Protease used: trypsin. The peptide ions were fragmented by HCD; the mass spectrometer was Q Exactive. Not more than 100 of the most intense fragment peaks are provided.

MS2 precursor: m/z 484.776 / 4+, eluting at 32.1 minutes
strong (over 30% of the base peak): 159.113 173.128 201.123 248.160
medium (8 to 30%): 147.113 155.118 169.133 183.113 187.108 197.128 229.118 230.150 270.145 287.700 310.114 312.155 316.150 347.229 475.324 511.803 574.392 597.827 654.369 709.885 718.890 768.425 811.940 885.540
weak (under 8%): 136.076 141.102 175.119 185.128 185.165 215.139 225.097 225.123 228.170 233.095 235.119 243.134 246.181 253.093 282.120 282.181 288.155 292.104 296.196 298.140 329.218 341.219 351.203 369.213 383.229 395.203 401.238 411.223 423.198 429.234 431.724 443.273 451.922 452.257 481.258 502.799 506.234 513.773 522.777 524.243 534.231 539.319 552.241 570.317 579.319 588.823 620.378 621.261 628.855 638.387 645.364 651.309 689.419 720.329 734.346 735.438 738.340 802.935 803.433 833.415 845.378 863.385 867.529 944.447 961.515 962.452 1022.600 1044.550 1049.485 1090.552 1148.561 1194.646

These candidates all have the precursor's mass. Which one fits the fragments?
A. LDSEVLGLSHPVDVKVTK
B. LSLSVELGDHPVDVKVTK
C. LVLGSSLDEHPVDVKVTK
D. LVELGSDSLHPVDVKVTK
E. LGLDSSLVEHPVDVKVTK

Candidate B. Number of matched b and y ions: 14 for A, 21 for B, 12 for C, 12 for D and 12 for E.

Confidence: near certain
Annotation:
  173.128 a_2+
  201.123 b_2+
  159.113 y_4+++
  248.160 y_2+
  885.540 y_8+
  187.108 internal SV
  654.369 y_12++
  169.133 internal PV-CO
  147.113 y_1+
  718.890 y_13++
  811.940 y_15++
  347.229 y_3+
  197.128 internal PV
  597.827 y_11++
  287.700 y_5++
  310.114 internal GDH
  709.885 y_13-H2O++
  316.150 internal SVE
  270.145 internal SLS-H2O
  574.392 y_5+
  312.155 internal PVD
  230.150 y_2-H2O+
  183.113 b_2-H2O+
  475.324 y_4+
  229.118 internal VE
  511.803 y_9++
  768.425 y_14++
  288.155 internal SLS
  423.198 internal LGDH
  638.387 internal PVDVKV
  579.319 y_16+++
  443.273 y_8++
  383.229 b_4-H2O+
  215.139 internal EL-CO
  411.223 internal PVDV
  296.196 b_3-H2O+
  689.419 y_6+
  539.319 internal PVDVK
  253.093 internal DH
  1022.600 y_9+
  645.364 y_12-H2O++
  228.170 internal VK
  1194.646 y_11+
  803.433 y_15-NH3++
  502.799 y_9-H2O++
  329.218 y_3-H2O+
  235.119 internal HP
  225.097 internal DH-CO
  401.238 b_4+
  243.134 internal EL
  588.823 y_11-H2O++
  429.234 internal LSVE
  802.935 y_15-H2O++
  298.140 internal SVE-H2O
  867.529 y_8-H2O+
  225.123 internal EL-H2O